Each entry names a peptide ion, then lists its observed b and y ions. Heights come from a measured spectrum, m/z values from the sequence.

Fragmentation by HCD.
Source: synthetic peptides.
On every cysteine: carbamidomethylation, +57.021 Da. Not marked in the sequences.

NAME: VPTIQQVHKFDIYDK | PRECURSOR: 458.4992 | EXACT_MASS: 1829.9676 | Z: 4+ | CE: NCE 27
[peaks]
147.113[0.08] = y1+,
197.128[0.05] = b2+,
262.140[0.07] = y2+,
425.203[0.13] = y3+,
464.742[0.03] = y7++,
511.940[0.07] = y12+++,
533.272[0.18] = y8++,
538.287[0.10] = y4+,
545.623[0.17] = y13+++,
577.974[1.00] = y14+++,
582.806[0.08] = y9++,
646.835[0.05] = y10++,
647.351[0.05] = b11++,
653.314[0.04] = y5+,
667.377[0.03] = b6+,
710.865[0.25] = y11++,
767.407[0.19] = y12++,
800.383[0.07] = y6+,
817.930[0.24] = y13++,
928.477[0.06] = y7+,
1065.536[0.04] = y8+,
1164.605[0.01] = y9+
//

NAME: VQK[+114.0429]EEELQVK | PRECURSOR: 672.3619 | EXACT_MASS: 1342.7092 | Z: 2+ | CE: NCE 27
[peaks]
147.113[0.17] = y1+,
228.134[0.35] = b2+,
246.181[0.15] = y2+,
374.240[0.08] = y3+,
470.272[0.26] = b3+,
487.324[0.09] = y4+,
558.798[0.41] = y8++,
599.315[0.06] = b4+,
616.366[0.11] = y5+,
622.828[0.27] = y9++,
745.409[0.19] = y6+,
857.400[0.06] = b6+,
874.452[0.55] = y7+,
970.484[0.13] = b7+,
1098.543[0.11] = b8+,
1116.589[1.00] = y8+,
1197.611[0.06] = b9+
//

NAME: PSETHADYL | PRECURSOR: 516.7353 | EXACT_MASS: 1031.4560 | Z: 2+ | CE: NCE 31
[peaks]
132.102[0.11] = y1+,
185.092[0.11] = b2+,
276.624[0.12] = b5++,
295.165[0.17] = y2+,
312.143[0.04] = b6++,
369.656[1.00] = b7++,
415.182[0.05] = b4+,
451.188[0.09] = b8++,
552.241[0.10] = b5+,
618.288[0.09] = y5+,
623.278[0.13] = b6+,
738.305[0.36] = b7+,
848.378[0.07] = y7+,
901.369[0.11] = b8+,
935.411[0.29] = y8+
//

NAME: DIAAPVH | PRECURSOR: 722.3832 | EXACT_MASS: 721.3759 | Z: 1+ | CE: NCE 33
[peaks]
156.077[0.92] = y1+,
229.118[0.12] = b2+,
255.145[0.10] = y2+,
300.155[0.29] = b3+,
352.198[1.00] = y3+,
371.193[0.21] = b4+,
423.235[0.17] = y4+,
607.356[0.09] = y6+
//

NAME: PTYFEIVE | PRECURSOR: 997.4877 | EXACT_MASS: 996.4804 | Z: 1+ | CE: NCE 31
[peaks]
199.108[0.21] = b2+,
247.129[0.03] = y2+,
362.171[0.41] = b3+,
509.239[0.27] = b4+,
638.282[1.00] = b5+,
751.366[0.32] = b6+,
850.435[0.05] = b7+
//

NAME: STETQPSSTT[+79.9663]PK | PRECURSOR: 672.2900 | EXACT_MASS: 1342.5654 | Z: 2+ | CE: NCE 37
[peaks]
147.113[0.02] = y1+,
189.087[0.21] = b2+,
244.166[0.23] = y2+,
318.130[0.12] = b3+,
399.176[0.04] = y7++,
419.177[0.12] = b4+,
613.259[0.08] = y5+,
700.291[0.10] = y6+,
797.344[1.00] = y7+,
1026.450[0.10] = y9+
//

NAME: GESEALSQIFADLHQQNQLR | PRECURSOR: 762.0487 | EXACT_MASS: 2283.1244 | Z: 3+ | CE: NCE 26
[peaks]
175.119[0.02] = y1+,
187.071[0.13] = b2+,
274.103[0.03] = b3+,
288.203[0.03] = y2+,
403.146[0.02] = b4+,
462.244[0.03] = y7++,
474.183[0.06] = b5+,
518.786[0.03] = y8++,
576.299[0.03] = y9++,
587.267[0.03] = b6+,
611.818[0.06] = y10++,
685.352[0.22] = y11++,
741.894[0.22] = y12++,
786.422[0.06] = y6+,
805.924[0.18] = y13++,
849.440[1.00] = y14++,
905.982[0.52] = y15++,
923.481[0.06] = y7+,
941.500[0.43] = y16++,
1006.021[0.14] = y17++,
1036.565[0.02] = y8+,
1049.537[0.23] = y18++,
1151.592[0.02] = y9+,
1222.629[0.03] = y10+,
1369.697[0.06] = y11+
//

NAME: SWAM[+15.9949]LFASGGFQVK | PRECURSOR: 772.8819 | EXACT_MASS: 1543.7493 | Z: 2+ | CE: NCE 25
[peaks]
147.113[0.15] = y1+,
246.181[0.10] = y2+,
274.119[0.33] = b2+,
345.156[0.25] = b3+,
374.240[0.06] = y3+,
492.191[0.36] = b4+,
578.330[0.08] = y5+,
600.808[0.09] = y11++,
605.275[0.28] = b5+,
635.351[0.36] = y6+,
636.326[0.31] = y12++,
722.383[0.59] = y7+,
729.366[0.06] = y13++,
752.344[0.23] = b6+,
793.420[0.87] = y8+,
823.381[0.11] = b7+,
910.413[0.02] = b8+,
940.489[1.00] = y9+,
1053.573[0.51] = y10+,
1171.524[0.03] = b11+,
1200.608[0.29] = y11+,
1271.645[0.30] = y12+,
1299.583[0.02] = b12+
//

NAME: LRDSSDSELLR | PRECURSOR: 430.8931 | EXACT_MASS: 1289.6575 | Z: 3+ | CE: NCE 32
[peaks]
175.119[0.79] = y1+,
193.113[0.02] = b3++,
201.147[0.02] = y3++,
236.629[0.02] = b4++,
270.192[0.07] = b2+,
288.203[0.58] = y2+,
381.175[0.03] = b7++,
385.219[0.11] = b3+,
401.287[1.00] = y3+,
472.251[0.19] = b4+,
530.330[0.42] = y4+,
559.283[0.24] = b5+,
617.362[0.39] = y5+,
674.310[0.62] = b6+,
732.389[0.10] = y6+,
761.342[0.16] = b7+,
890.385[0.11] = b8+
//